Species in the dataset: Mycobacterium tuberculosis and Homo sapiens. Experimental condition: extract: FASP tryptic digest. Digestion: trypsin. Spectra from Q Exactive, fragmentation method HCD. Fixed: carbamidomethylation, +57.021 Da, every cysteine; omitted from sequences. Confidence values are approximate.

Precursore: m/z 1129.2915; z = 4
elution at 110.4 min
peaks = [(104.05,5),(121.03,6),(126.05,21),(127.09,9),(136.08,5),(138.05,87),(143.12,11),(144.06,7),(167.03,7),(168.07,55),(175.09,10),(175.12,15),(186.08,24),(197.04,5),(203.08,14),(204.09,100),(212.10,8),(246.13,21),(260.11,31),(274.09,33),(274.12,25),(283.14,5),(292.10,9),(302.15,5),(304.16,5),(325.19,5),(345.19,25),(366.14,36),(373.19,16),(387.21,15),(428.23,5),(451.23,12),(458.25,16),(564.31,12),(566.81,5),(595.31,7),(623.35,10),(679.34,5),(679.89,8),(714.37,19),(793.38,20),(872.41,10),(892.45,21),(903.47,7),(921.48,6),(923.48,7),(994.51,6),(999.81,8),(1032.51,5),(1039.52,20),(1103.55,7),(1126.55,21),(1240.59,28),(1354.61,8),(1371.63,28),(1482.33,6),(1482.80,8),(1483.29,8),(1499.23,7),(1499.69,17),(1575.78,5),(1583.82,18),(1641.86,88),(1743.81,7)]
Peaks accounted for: nothing assigned
Shortlist: unknown
Observed mass: 4513.137 Da